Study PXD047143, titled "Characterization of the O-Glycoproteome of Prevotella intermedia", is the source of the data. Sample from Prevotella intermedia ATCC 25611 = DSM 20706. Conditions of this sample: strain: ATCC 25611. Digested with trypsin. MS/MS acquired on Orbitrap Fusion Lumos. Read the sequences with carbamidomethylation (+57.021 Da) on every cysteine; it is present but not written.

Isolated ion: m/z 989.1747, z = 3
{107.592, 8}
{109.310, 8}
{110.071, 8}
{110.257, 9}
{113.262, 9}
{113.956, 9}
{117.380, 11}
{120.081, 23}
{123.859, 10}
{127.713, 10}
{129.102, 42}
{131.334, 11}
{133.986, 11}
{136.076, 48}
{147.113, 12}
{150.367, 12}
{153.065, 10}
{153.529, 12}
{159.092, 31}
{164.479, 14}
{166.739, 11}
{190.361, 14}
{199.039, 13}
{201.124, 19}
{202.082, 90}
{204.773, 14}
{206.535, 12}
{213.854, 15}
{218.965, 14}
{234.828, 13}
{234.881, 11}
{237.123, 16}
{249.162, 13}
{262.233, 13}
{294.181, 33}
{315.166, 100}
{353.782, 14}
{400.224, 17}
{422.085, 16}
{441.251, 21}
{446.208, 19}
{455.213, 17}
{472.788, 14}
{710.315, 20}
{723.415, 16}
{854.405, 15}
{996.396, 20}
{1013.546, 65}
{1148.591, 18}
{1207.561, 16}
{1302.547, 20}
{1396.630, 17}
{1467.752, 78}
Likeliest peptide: SNLMLQGVIDNANKPIEDPTVQFFFK
Confidence in the match: fairly high, 90%
Modified residues: none | Monoisotopic mass: 2964.5055 Da | Mass error: -1.1 ppm | Matched intensity: 45% | Neutral mass: 2964.502 Da
Ion assignments: [(147.113, "y1"), (294.181, "y2"), (441.251, "y3"), (1013.546, "y8"), (1467.752, "y12"), (202.082, "b2"), (315.166, "b3"), (446.208, "b4"), (129.102, "y1-H2O"), (455.213, "internal-PIED"), (120.081, "Imm-F")]